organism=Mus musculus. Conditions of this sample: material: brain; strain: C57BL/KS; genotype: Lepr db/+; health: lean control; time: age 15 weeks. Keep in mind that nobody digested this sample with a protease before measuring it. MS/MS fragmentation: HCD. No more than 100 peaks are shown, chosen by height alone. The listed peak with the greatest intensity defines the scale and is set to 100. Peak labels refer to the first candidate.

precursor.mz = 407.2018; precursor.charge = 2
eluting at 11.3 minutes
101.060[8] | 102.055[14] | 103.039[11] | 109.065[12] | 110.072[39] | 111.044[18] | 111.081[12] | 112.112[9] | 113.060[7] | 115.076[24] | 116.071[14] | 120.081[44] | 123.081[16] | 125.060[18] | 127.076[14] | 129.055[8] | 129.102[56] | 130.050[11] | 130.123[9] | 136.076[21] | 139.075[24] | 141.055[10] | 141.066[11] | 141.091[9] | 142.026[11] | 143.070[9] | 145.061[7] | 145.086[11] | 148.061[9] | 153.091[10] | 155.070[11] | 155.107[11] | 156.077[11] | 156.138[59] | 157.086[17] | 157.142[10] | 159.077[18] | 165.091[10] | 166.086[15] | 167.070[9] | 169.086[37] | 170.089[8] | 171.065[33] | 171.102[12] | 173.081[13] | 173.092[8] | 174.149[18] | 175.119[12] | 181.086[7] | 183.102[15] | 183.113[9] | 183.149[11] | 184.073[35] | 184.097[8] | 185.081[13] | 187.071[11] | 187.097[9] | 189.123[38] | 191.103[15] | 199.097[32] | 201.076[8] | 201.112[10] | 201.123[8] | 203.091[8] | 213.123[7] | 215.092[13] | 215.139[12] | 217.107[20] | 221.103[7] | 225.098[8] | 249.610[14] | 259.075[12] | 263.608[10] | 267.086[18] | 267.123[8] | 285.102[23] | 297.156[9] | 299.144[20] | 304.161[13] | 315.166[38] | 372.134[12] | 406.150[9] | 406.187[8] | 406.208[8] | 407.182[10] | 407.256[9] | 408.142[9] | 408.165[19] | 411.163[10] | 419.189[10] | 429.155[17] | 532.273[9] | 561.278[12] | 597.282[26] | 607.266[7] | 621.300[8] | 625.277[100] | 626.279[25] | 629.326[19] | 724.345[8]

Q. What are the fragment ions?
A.
y2 +VA 189.123
b2 +M[+15.9949]H 285.102
b3 +S 372.134
b4 +G 429.155
b5++ +P 263.608
b6 +V 625.277
b7 +V 724.345
b2-CH4SO 221.103
b6-CH4SO 561.278
b6-H2O 607.266
a6 597.282
H immonium 110.072
b6 13C 626.279

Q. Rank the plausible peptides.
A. {"M[+15.9949]HSGPVVA": 0.99}

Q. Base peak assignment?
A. m/z: 625.277 | Ion: b6 | Description: the first 6 residues (MHSGPV), charge 1+

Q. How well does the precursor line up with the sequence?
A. With a calculated m/z of 407.1998, the error comes to +4.9 ppm.

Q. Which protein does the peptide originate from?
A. Nucleoside diphosphate kinase A (Nme1, P15532), residues 68 to 75; it is shared, with other genes numbering 1.

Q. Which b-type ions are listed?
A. b2, b3, b4, b5, b6 and b7.